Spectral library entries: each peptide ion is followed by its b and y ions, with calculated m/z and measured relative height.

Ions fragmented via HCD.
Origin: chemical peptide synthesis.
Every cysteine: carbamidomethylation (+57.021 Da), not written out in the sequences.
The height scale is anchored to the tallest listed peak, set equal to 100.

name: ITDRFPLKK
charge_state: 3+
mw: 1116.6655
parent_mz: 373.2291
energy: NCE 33
peaks:
  147.113: 100  # y1
  215.139: 7  # b2
  275.208: 38  # y2
  365.698: 1  # b6 2+
  388.292: 7  # y3
  394.761: 13  # y6 2+
  452.274: 13  # y7 2+
  485.345: 12  # y4
  502.798: 63  # y8 2+
  632.413: 4  # y5
  633.336: 6  # b5
  730.388: 93  # b6
  788.514: 2  # y6
  903.541: 2  # y7

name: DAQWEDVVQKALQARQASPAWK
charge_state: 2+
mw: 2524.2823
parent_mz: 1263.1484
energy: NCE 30
peaks:
  315.130: 20  # b3
  501.209: 10  # b4
  501.282: 90  # y4
  588.314: 30  # y5
  630.252: 20  # b5
  745.279: 30  # b6
  841.478: 20  # y15 2+
  844.347: 40  # b7
  891.013: 100  # y16 2+
  943.416: 10  # b8
  948.526: 40  # y17 2+
  1013.047: 30  # y18 2+
  1014.548: 20  # y9
  1097.056: 40  # b20 2+
  1106.087: 30  # y19 2+
  1142.607: 20  # y10
  1170.116: 20  # y20 2+
  1190.096: 50  # b21 2+
  1199.569: 30  # b10
  1205.635: 90  # y21 2+
  1255.691: 30  # y11
  1326.728: 30  # y12
  1454.823: 10  # y13

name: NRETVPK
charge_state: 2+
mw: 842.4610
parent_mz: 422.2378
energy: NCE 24
peaks:
  147.113: 6  # y1
  244.166: 76  # y2
  349.185: 3  # b6 2+
  400.194: 3  # b3
  444.282: 2  # y4
  501.242: 7  # b4
  573.324: 5  # y5
  600.310: 100  # b5

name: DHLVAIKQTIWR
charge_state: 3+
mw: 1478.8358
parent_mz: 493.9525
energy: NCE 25
peaks:
  175.119: 12  # y1
  253.093: 76  # b2
  352.198: 12  # y5 2+
  361.198: 20  # y2
  366.177: 40  # b3
  389.235: 8  # b7 2+
  416.245: 24  # y6 2+
  453.264: 36  # b8 2+
  465.246: 20  # b4
  472.787: 8  # y7 2+
  474.282: 24  # y3
  503.788: 8  # b9 2+
  508.306: 28  # y8 2+
  536.283: 60  # b5
  557.840: 60  # y9 2+
  575.330: 76  # y4
  614.382: 100  # y10 2+
  649.367: 52  # b6
  703.389: 84  # y5
  777.462: 16  # b7
  831.484: 20  # y6
  1015.605: 4  # y8

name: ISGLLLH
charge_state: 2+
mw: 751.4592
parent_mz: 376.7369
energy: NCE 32
peaks:
  156.077: 100  # y1
  201.123: 11  # b2
  248.168: 3  # y4 2+
  258.145: 52  # b3
  269.161: 51  # y2
  371.229: 27  # b4
  382.245: 12  # y3
  484.313: 6  # b5
  552.350: 13  # y5
  639.382: 35  # y6

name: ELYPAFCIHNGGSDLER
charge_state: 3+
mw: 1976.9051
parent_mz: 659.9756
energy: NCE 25
peaks:
  243.134: 15  # b2
  406.197: 4  # b3
  492.728: 1  # y9 2+
  629.286: 5  # y11 2+
  702.820: 11  # y12 2+
  733.348: 2  # y7
  738.338: 9  # y13 2+
  786.865: 100  # y14 2+
  847.390: 2  # y8
  868.396: 21  # y15 2+
  984.449: 2  # y9